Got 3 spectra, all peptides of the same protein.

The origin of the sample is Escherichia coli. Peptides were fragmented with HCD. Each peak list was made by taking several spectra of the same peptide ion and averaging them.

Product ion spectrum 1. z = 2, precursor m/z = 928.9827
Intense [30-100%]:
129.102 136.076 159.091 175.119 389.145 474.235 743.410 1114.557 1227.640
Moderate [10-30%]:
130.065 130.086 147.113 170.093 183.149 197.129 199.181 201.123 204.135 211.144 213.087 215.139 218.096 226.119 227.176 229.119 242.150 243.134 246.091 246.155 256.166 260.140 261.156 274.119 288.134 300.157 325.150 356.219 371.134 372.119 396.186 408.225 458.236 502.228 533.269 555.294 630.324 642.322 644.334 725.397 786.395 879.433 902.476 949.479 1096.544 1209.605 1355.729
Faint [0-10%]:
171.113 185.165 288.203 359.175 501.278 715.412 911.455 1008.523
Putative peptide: WSDIKLPDFLSFFGGK
Match probability: 0.99
Could also be: nothing close
Assignments:
129.102  y(1)-H2O
130.086  y(1)-NH3
147.113  y(1)
159.091  imm. W
183.149  internal LP-CO
201.123  internal LS
204.135  y(2)
211.144  internal LP
213.087  internal PD
229.119  internal DI
261.156  y(3)
274.119  b(2)
371.134  b(3)-H2O
389.145  b(3)
408.225  y(4)
474.235  a(4)
502.228  b(4)
555.294  y(5)
630.324  b(5)
642.322  y(6)
715.412  a(6)
743.410  b(6)
902.476  y(8)
1096.544  y(10)-H2O
1114.557  y(10)
1227.640  y(11)
1355.729  y(12)

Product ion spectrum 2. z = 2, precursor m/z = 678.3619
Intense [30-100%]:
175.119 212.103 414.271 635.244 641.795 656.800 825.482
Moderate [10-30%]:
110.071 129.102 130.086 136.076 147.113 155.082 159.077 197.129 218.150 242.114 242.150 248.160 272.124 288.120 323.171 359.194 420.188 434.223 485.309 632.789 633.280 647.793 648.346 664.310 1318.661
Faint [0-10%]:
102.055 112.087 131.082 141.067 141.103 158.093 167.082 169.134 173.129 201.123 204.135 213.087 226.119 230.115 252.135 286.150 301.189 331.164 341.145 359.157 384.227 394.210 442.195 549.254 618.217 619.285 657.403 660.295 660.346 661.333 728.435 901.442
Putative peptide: ASAEATPATAAPVAK
Match probability: 0.99
Could also be: nothing close
Assignments:
102.055  imm. E
129.102  y(1)-H2O
130.086  y(1)-NH3
131.082  a(2)
141.067  b(2)-H2O
147.113  y(1)
159.077  b(2)
201.123  y(2)-NH3
212.103  b(3)-H2O
218.150  y(2)
230.115  b(3)
272.124  internal AEA
288.120  internal SAE
331.164  a(4)
341.145  b(4)-H2O
359.157  b(4)
414.271  y(4)
485.309  y(5)
728.435  y(8)
825.482  y(9)

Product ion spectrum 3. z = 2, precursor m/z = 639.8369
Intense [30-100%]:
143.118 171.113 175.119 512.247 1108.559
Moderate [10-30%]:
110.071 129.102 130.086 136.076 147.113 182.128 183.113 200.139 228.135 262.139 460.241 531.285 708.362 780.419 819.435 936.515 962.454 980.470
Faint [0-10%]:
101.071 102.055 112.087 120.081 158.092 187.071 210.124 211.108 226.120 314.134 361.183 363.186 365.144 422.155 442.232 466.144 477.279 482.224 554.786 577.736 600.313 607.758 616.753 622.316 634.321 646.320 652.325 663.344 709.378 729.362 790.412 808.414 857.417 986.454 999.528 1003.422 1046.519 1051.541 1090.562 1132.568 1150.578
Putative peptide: AVGDGVAVKPTDK with a sodium ion in place of a proton (+21.982 Da) (unlocalised)
Match probability: 0.99
Could also be: nothing close
Assignments:
129.102  y(1)-H2O
130.086  y(1)-NH3
143.118  a(2)
147.113  y(1)
171.113  b(2)
200.139  a(3)
210.124  b(3)-H2O
228.135  b(3)
262.139  y(2)
314.134  internal PTD
363.186  y(3)
365.144  b(4)
442.232  y(4)-H2O
460.241  y(4)
554.786  y(11)²⁺
819.435  b(9)
999.528  b(11)-H2O
1051.541  y(10)
1090.562  y(11)-H2O
1108.559  y(11)
1132.568  b(12)

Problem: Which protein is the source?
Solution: PTS system N-acetylglucosamine-specific EIICBA component (nagE, P09323).

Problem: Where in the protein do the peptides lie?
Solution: WSDIKLPDFLSFFGGK (115-130), ASAEATPATAAPVAK (474-488), AVGDGVAVKPTDK (524-536).

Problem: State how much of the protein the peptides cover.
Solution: covered=44; length=648 residues; coverage=7%